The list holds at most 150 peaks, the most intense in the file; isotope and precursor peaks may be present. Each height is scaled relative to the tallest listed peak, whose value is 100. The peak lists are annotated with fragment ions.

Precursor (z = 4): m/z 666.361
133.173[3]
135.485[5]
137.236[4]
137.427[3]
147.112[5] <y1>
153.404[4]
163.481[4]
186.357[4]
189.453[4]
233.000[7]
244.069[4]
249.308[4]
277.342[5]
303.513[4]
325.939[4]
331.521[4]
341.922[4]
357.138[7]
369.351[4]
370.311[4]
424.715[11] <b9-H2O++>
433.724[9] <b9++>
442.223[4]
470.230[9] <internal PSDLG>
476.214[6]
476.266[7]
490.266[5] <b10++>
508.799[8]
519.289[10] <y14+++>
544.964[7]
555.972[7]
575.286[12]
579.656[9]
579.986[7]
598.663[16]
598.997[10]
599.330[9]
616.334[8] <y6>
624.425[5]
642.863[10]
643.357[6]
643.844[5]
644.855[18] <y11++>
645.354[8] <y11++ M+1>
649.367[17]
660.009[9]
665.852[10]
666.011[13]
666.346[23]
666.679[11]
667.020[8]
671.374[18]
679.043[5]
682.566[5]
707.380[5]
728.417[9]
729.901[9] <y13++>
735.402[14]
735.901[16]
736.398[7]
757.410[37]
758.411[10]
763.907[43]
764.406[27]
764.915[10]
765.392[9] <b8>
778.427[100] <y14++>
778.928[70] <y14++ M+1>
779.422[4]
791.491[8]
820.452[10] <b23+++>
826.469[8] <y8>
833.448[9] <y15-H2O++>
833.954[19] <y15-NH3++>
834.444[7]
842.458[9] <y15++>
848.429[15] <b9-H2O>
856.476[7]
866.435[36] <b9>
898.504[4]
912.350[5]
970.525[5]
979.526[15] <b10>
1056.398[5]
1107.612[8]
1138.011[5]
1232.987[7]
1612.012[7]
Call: AVAHTVADTLQPGLPHK[Succinyl]PLPSDLGK - fairly high
Molecular formula: C119H192N32O37 | Backbone bonds with an ion: 10 of 24 | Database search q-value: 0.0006 | From protein: Succinate dehydrogenase [ubiquinone] flavoprotein subunit, mitochondrial (SDH1, Q00711) | Position in protein: 459-483

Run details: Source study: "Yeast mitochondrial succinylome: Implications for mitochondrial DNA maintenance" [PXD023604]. organism=Saccharomyces cerevisiae. Sample details: material: mitochondria (mitoplasts); genotype: wild type; extract: anti-succinyllysine enrichment. The proteins underwent trypsin digestion. Measured on LTQ Orbitrap Elite (HCD).